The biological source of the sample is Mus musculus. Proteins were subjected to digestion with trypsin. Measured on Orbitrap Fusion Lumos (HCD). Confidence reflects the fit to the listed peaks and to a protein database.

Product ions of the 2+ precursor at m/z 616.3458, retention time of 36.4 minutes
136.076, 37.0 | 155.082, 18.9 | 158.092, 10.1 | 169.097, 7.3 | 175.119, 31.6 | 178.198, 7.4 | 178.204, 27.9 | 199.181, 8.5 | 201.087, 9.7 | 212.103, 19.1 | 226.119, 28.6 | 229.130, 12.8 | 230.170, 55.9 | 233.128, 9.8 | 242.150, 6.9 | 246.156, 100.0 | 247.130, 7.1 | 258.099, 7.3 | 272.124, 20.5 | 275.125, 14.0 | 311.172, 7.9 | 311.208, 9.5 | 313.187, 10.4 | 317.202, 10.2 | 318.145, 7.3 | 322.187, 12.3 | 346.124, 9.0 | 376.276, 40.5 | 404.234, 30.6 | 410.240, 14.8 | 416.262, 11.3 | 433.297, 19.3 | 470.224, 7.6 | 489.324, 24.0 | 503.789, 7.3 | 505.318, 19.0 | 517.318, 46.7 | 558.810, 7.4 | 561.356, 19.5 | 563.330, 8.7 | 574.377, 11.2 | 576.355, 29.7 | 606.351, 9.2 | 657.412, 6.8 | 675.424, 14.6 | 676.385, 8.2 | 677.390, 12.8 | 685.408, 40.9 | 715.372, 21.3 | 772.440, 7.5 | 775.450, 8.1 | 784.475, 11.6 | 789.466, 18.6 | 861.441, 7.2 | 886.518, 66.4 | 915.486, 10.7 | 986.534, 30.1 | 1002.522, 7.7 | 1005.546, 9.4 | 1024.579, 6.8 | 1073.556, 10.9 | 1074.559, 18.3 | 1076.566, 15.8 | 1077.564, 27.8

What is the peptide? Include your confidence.
[TMT6plex]-SSLPAVSDAR
Confidence in the match: secure

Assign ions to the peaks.
246.156 is y2, 230.170 is tag ion, 517.318 is b3, 685.408 is b5, 175.119 is y1, 404.234 is b2, 986.534 is b8, 489.324 is a3, 715.372 is y7, 229.130 is y2-NH3, 784.475 is b6, 915.486 is y9, 317.202 is b1, 158.092 is y1-NH3, 470.224 is internal PAVSD, 657.412 is a5

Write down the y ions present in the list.
y1, y2, y7 and y9.